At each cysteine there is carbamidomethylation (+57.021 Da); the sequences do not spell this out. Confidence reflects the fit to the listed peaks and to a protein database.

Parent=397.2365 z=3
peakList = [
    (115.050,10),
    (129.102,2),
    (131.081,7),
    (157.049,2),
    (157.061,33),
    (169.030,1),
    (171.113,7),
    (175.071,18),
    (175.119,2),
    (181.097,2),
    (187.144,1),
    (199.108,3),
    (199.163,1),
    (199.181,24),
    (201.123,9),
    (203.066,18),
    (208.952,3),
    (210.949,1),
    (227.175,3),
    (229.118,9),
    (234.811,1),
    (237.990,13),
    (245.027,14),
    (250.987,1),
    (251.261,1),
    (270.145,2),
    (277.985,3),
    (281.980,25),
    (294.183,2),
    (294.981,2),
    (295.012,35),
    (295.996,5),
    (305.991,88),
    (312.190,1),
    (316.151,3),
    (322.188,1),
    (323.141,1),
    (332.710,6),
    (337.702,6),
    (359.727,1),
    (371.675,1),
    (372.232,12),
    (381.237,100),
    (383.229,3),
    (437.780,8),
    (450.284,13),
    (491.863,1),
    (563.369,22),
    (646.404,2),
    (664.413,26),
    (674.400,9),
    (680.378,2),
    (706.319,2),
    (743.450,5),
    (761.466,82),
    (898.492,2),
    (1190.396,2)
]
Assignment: SDLIPTIKFR
Confidence: 0.99
Formula: C55H92N14O15
Precursor error: +0.8 ppm
Taxon: Homo sapiens
Ions assigned:
m/z 171.113: int(PT-CO)
m/z 175.071: a2
m/z 175.119: y1
m/z 181.097: int(PT-H2O)
m/z 199.108: int(PT)
m/z 199.181: int(LI-CO)
m/z 201.123: int(DL-CO)
m/z 203.066: b2
m/z 227.175: int(LI)
m/z 229.118: int(DL)
m/z 294.183: int(IPT-H2O)
m/z 312.190: int(IPT)
m/z 316.151: b3
m/z 322.188: y2
m/z 332.710: y5++
m/z 372.232: y6-H2O++
m/z 381.237: y6++
m/z 437.780: y7++
m/z 450.284: y3
m/z 563.369: y4
m/z 646.404: y5-H2O
m/z 664.413: y5
m/z 743.450: y6-H2O
m/z 761.466: y6

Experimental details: The sample was taken from Homo sapiens. Cleavage enzyme: trypsin. Fragmentation = HCD.